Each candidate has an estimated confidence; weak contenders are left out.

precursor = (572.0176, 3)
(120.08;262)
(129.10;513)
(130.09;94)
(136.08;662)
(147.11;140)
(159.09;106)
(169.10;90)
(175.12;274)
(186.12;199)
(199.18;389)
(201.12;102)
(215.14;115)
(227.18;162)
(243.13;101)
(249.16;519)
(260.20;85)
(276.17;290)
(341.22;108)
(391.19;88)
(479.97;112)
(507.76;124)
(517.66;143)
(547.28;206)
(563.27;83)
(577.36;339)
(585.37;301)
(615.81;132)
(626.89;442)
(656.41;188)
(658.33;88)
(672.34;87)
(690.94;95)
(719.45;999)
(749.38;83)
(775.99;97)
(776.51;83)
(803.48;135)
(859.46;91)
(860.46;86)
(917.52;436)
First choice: YLGKVLELVLRSPAR
How sure: 99%
Elemental formula: C79H136N22O20
Theoretical neutral mass: 1713.0301 Da
Precursor error: +0.5 ppm
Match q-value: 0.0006
Organism: Homo sapiens
Peak identities:
- 136.08: imm(Y)
- 169.10: int. PA
- 175.12: y1
- 186.12: int. GK
- 215.14: int. LE-CO
- 243.13: int. LE
- 249.16: a2
- 479.97: y13+++
- 517.66: y14+++
- 577.36: y10++
- 626.89: y11++
- 656.41: b6-H2O
- 690.94: y12++
- 719.45: y13++
- 775.99: y14++

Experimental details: Organisms in this study: Homo sapiens and Mus musculus. Enzymatic digestion was performed using trypsin. The measurements were made on Q Exactive.